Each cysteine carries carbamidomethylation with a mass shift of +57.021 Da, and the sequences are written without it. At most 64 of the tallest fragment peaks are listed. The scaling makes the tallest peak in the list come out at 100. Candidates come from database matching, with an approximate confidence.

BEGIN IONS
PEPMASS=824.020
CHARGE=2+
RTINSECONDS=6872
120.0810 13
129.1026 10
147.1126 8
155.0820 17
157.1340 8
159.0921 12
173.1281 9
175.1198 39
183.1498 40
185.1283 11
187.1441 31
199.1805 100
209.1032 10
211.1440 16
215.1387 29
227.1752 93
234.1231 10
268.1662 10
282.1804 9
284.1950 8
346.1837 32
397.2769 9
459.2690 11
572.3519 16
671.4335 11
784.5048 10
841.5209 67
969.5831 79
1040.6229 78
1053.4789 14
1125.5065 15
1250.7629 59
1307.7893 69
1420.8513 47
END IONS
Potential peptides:
1. IILGPLAQGLVLLGNR [0.99]
Elemental formula: C76H135N21O19
Calculated monoisotopic mass: 1646.0243 Da
Intensity explained: 83%
Cleavages seen: 11 of 15
Neutral mass: 1646.025 Da
Residues the ladder does not order: P5-L6, L10-V11, G14-N15
Fragment matches: 199.1805 = a2 | 227.1752 = b2 | 969.5831 = y9 | 1040.6229 = y10 | 1307.7893 = y13 | 841.5209 = y8 | 1250.7629 = y12 | 1420.8513 = y14 | 183.1498 = int PL-CO | 175.1198 = y1 | 346.1837 = y3 | 155.0820 = int GP | 211.1440 = int PL | 572.3519 = y5 | 185.1283 = int LA | 459.2690 = y4 | 268.1662 = int LGP | 784.5048 = y7 | 397.2769 = b4 | 282.1804 = int PLA | 284.1950 = int ILG | 157.1340 = int LA-CO

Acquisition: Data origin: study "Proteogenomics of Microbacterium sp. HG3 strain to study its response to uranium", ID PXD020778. Origin (species): Microbacterium sp. The sample: strain: HG3. The enzyme used for digestion was trypsin. Acquisition instrument: Q Exactive HF.